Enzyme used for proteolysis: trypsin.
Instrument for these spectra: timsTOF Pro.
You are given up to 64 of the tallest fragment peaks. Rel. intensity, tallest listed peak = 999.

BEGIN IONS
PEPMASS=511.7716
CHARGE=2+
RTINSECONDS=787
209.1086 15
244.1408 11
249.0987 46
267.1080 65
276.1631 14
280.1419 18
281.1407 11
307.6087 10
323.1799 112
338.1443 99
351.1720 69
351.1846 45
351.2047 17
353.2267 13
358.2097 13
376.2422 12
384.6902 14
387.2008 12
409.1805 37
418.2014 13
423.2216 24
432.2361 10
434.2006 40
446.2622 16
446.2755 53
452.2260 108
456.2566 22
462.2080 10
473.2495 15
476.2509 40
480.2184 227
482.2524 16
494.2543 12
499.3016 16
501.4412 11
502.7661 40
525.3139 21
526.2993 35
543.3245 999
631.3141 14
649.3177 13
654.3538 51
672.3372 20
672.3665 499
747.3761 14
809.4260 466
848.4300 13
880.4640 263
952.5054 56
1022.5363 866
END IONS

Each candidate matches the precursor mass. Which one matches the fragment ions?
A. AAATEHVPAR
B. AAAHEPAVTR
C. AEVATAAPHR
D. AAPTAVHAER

B, sequence AAAHEPAVTR.

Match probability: 99%
Ions assigned: 276.16 y2; 446.28 y4; 543.32 y5; 672.37 y6; 809.43 y7; 880.46 y8; 476.25 y9++; 351.17 b4; 480.22 b5; 747.38 b8; 848.43 b9; 358.21 y3-NH3; 525.31 y5-H2O; 526.30 y5-NH3; 654.35 y6-H2O; 462.21 b5-H2O; 323.18 a4; 452.23 a5; 502.77 parent-H2O++; 1022.54 parent; 249.10 internal-HE-H2O; 267.11 internal-HE; 280.14 internal-AAH; 338.14 internal-AHE; 409.18 internal-AAHE